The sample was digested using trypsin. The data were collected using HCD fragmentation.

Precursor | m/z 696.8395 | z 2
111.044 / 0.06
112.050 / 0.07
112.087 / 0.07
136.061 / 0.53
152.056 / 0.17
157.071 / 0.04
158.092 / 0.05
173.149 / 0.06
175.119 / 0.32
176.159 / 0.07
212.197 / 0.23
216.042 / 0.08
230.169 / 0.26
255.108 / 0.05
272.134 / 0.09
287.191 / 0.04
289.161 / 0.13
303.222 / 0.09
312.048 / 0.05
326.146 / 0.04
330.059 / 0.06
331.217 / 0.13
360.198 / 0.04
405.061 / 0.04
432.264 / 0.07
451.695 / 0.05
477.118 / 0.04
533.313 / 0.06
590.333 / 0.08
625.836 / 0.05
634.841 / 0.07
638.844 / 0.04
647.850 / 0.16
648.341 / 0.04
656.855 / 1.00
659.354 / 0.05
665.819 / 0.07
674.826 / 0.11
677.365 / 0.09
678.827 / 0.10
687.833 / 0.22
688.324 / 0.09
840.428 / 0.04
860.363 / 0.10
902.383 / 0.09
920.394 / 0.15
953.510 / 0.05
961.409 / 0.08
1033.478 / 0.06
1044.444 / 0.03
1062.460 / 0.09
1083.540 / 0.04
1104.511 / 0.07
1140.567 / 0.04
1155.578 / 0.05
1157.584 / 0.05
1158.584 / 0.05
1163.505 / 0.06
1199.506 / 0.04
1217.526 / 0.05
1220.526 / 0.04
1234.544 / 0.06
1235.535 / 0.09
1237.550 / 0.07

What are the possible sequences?
(tmt)-TTTGSY(ph)IANR
Conf.: 0.99

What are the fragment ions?
- y1+, 175.119
- whole tag, 230.169
- p-H2O++, 687.833
- p-H3PO4++, 647.850
- b6+, 920.394
- b1+, 331.217
- y2+, 289.161
- y7+, 860.363
- p-NH3++, 688.324
- b6-H2O+, 902.383
- y2-NH3+, 272.134
- b5+, 677.365
- y9+, 1062.460
- a1+, 303.222
- y8+, 961.409
- b4+, 590.333
- Imm-Y(ph), 216.042
- Imm-R-NH3, 112.087
- b2+, 432.264
- b8+, 1104.511
- b7+, 1033.478
- b3+, 533.313
- b5-H2O+, 659.354
- y1-NH3+, 158.092
- y3+, 360.198
- y9-H2O+, 1044.444

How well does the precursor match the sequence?
A theoretical m/z of 696.8397 puts the error at -0.3 ppm.

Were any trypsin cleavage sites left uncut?
Count: 0.

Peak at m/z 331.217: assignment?
m/z 331.217: b1+, the first residue (T), charge 1+.